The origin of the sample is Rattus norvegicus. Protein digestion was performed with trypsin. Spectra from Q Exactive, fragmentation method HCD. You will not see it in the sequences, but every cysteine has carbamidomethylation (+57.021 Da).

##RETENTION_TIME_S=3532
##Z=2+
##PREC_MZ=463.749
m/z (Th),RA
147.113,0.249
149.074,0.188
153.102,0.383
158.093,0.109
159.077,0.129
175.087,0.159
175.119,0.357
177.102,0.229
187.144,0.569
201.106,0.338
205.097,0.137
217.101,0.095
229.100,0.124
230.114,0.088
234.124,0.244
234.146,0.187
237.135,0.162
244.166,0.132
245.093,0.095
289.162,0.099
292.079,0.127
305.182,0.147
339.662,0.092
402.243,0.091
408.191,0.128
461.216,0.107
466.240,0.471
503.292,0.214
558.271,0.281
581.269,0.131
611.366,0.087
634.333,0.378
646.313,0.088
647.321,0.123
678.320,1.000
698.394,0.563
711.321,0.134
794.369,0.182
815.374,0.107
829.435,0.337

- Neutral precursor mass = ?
  925.483 Da, i.e. (m/z − 1.00728) × 2.

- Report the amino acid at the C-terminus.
  R, arginine.

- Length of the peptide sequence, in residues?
  Length: 8 residues.

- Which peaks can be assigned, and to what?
  175.119 y1
611.366 y5
698.394 y6
829.435 y7
229.100 b2
158.093 y1-NH3
201.106 a2

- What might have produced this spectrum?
  1. PMSSVHLR (98%)

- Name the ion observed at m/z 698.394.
  m/z 698.394, ion y6, the last 6 residues (SSVHLR), charge 1+.

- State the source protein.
  Aldehyde oxidase 1 (Aox1, Q9Z0U5), residues 1061 to 1068.